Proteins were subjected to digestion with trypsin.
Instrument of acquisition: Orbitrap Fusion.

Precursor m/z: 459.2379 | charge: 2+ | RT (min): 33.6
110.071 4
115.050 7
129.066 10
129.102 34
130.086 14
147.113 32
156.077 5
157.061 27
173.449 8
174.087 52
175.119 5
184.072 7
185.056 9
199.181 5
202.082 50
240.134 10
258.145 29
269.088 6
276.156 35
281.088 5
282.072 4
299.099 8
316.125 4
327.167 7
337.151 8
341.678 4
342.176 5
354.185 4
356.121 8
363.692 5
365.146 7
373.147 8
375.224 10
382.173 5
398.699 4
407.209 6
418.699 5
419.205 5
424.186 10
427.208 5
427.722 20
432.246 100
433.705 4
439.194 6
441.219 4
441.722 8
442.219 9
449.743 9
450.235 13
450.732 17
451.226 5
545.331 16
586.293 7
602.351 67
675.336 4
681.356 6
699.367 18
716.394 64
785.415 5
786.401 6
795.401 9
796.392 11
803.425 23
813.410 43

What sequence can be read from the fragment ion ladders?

Since the precursor at m/z 459.2379 has charge 2+, its neutral mass is 916.461 Da.

Start at 19.018 (water plus a proton) and follow the y series from the C-terminus:
y1 147.113: +128.095 = K
y2 276.156: +129.043 = E
y3 375.224: +99.068 = V
y4 432.246: +57.022 = G
y5 545.331: +113.085 = L/I
y6 602.351: +57.020 = G
y7 716.394: +114.043 = N
y8 803.425: +87.031 = S
The gap from the last y ion to the whole peptide (MH+) is 114.04, which corresponds to N

b series, N-terminal residue first, counted from a proton (1.007):
b2 202.082: +201.075 = possibly N + S
b3 316.125: +114.043 = N
b4 373.147: +57.022 = G

Assigned peptide NSNGIGVEK, theoretical mass 916.461 Da. The steps do not tell L from I, so the letters chosen there are not shown by the ladders.

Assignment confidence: firm
Interpreted peaks: y4 at 432.246 | y6 at 602.351 | y7 at 716.394 | a2 at 174.087 | b2 at 202.082 | y2 at 276.156 | y1-H2O at 129.102 | y1 at 147.113 | y2-H2O at 258.145 | y8 at 803.425 | y7-NH3 at 699.367 | y5 at 545.331 | y1-NH3 at 130.086 | precursor-H2O(2+) at 450.235 | y3 at 375.224 | b2-NH3 at 185.056 | b4-NH3 at 356.121 | b3-NH3 at 299.099 | b4 at 373.147 | b2-H2O at 184.072 | y8-NH3 at 786.401 | int NGIG at 342.176 | y8-H2O at 785.415 | b3 at 316.125